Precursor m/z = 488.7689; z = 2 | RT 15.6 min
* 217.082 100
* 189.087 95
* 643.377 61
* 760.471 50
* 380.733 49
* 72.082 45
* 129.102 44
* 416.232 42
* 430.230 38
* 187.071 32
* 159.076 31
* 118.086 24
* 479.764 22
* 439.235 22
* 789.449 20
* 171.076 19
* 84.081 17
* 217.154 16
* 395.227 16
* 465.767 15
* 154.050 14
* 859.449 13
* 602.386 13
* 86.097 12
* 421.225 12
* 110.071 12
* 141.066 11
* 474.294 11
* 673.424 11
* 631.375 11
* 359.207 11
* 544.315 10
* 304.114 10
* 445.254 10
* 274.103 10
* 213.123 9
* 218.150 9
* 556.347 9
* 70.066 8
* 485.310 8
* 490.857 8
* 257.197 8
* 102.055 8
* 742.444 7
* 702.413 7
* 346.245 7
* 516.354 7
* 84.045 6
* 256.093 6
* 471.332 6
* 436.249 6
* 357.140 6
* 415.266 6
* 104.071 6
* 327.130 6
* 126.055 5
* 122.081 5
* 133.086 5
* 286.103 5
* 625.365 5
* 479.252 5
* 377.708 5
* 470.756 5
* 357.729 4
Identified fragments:
118.086 → y1
217.154 → y2
474.294 → y4
602.386 → y5
673.424 → y6
380.733 → y7^2+
445.254 → y8^2+
217.082 → b2
304.114 → b3
859.449 → b8
430.230 → b8^2+
742.444 → y7-H2O
436.249 → y8-H2O^2+
286.103 → b3-H2O
357.140 → b4-H2O
421.225 → b8-H2O^2+
189.087 → a2
479.764 → precursor-H2O^2+
141.066 → internal-SA-H2O
159.076 → internal-SA
257.197 → internal-KK
415.266 → internal-SAKK
485.310 → internal-KKEV
72.082 → immonium V
84.045 → immonium E-H2O
84.081 → immonium K-NH3
102.055 → immonium E
Plausible peptides:
* SESAKKEVV | 0.99
PTMs: none | Molecular formula: C41H73N11O16 | Calculated monoisotopic mass: 975.5237 Da | Mass error: -0.4 ppm | Matched intensity: 53% | Backbone bonds with an ion: 7 of 8 | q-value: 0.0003 | Protein: H/ACA ribonucleoprotein complex subunit DKC1 (DKC1, O60832) | Location: 420-428 | Measured neutral mass: 975.523 Da
Probably co-isolated: GESADAVKKA [z=2] - b2 187.071, y2 218.150, b3 274.103, y3 346.245, y5 516.354, y6 631.375, y7 702.413, y8 789.449

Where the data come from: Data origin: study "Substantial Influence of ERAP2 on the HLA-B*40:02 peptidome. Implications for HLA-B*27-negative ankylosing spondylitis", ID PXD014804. Origin (species): Homo sapiens. Conditions of this sample: strain: HMy2.C1R transfected with HLA-B*40:02; material: B lymphoblastoid cells; extract: HLA class I-bound peptides (W6/32 immunoaffinity, acid elution). No protease digestion was performed before the peptides were measured. These are HCD spectra acquired on Q Exactive.